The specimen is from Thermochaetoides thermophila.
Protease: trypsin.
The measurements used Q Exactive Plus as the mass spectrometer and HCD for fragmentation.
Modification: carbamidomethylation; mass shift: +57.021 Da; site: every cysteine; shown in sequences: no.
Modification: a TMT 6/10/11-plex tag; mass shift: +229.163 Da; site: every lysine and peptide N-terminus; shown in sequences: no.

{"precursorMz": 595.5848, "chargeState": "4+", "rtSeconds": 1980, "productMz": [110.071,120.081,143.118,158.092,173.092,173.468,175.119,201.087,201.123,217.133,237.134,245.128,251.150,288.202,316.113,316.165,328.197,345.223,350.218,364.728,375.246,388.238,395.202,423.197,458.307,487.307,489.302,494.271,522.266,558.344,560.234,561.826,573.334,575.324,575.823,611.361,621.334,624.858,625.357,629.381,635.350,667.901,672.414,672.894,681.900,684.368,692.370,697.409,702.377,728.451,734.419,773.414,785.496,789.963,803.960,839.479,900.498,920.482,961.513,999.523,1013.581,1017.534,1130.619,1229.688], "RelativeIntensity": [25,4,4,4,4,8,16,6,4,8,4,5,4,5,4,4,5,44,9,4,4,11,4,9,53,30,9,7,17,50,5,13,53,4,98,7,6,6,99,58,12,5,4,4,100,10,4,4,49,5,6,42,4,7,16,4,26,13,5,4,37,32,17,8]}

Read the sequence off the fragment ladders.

Since the precursor at m/z 595.5848 has charge 4+, its neutral mass is 2378.310 Da.

y series read C-terminus first; origin at water plus a proton (19.018):
y1 175.119: +156.101 = R
y2 288.202: +113.083 = L/I
y3 345.223: +57.021 = G
y4 458.307: +113.084 = L/I
y5 573.334: +115.027 = D
y6 702.377: +129.043 = E
y7 773.414: +71.037 = A
y8 920.482: +147.068 = F
y9 1017.534: +97.052 = P
y10 1130.619: +113.085 = L/I
y11 1229.688: +99.069 = V
Final y -> MH+: 1149.63 = an unread stretch

From the N-terminus, the b series, with one proton (1.007) as its origin:
b2 388.238: +387.231 = possibly A + S, or G + T, after taking off the terminal +229.16 (order not shown)
b3 487.307: +99.069 = V
b4 558.344: +71.037 = A
b5 629.381: +71.037 = A
b6 728.451: +99.070 = V
b8 900.498: +172.047 = possibly D + G (order not shown)
b9 1013.581: +113.083 = L/I

Between the cleavages of b 1013.581 and y 1229.688, by the precursor mass: 137.06 = H

Reading, N- to C-terminus: (387.231 Da)VAAV(172.047 Da)LHVLPFAEDLGLR (unresolved stretches are given as masses). L stands for leucine or isoleucine, which have the same mass.

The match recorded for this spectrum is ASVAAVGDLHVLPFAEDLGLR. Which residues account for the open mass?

387.231 = [TMT6plex]-AS (calculated 387.232)
172.047 = GD (calculated 172.048)
Total: 2378.316 Da calculated, 2378.310 Da from the precursor.

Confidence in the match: 99%
Identified fragments: y1 (175.12); y2 (288.20); y3 (345.22); y4 (458.31); y5 (573.33); y6 (702.38); y7 (773.41); y8 (920.48); y9 (1017.53); y10 (1130.62); y11 (1229.69); b2 (388.24); b3 (487.31); b4 (558.34); b5 (629.38); b6 (728.45); b8 (900.50); b9 (1013.58); b10²⁺ (575.82); b11²⁺ (625.36); b12²⁺ (681.90); b14²⁺ (803.96); b15²⁺ (839.48); b17²⁺ (961.51); y1-NH3 (158.09); y3-NH3 (328.20); y6-H2O (684.37); y9-H2O (999.52); b12-H2O²⁺ (672.89); int(AE-CO) (173.09); int(AE) (201.09); int(PF-CO) (217.13); int(HV) (237.13); int(PF) (245.13); int(LH) (251.15); int(AED) (316.11); int(PFA) (316.17); int(LHV) (350.22); int(GDLH) (423.20); int(PFAED) (560.23); H immonium (110.07); F immonium (120.08)